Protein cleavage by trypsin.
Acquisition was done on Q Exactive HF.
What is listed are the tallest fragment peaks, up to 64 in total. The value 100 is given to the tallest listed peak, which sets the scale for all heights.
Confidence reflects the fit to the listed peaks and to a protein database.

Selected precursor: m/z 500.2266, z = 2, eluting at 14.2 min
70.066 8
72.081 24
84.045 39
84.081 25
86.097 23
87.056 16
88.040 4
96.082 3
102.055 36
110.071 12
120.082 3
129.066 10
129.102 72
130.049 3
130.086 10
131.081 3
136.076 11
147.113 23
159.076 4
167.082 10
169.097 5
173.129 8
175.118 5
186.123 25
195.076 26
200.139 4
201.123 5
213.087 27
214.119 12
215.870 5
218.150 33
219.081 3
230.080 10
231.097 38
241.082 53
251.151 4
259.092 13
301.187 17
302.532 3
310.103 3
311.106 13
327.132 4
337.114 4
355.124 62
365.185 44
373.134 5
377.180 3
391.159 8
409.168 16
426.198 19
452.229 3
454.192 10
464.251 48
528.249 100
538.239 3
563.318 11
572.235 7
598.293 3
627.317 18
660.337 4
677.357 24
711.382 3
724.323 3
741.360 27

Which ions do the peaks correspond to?
mz,ion
147.113,y1
218.150,y2
365.185,y3
528.249,y4
627.317,y5
741.360,y6
259.092,b2
373.134,b3
129.102,y1-H2O
130.086,y1-NH3
200.139,y2-H2O
201.123,y2-NH3
301.187,y3-CH4SO
464.251,y4-CH4SO
563.318,y5-CH4SO
677.357,y6-CH4SO
241.082,b2-H2O
355.124,b3-H2O
454.192,b4-H2O
102.055,a1
231.097,a2
186.123,internal NV-CO
214.119,internal NV
219.081,internal M(ox)A
311.106,internal YM(ox)
377.180,internal NVY
72.081,Imm-V
84.045,Imm-E-H2O
84.081,Imm-K-NH3
87.056,Imm-N
136.076,Imm-Y

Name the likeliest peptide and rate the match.
EENVYM(ox)AK
ID confidence: firm

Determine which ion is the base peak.
Assignment for m/z 528.249: y4, i.e. the last 4 residues (YMAK), charge 1+.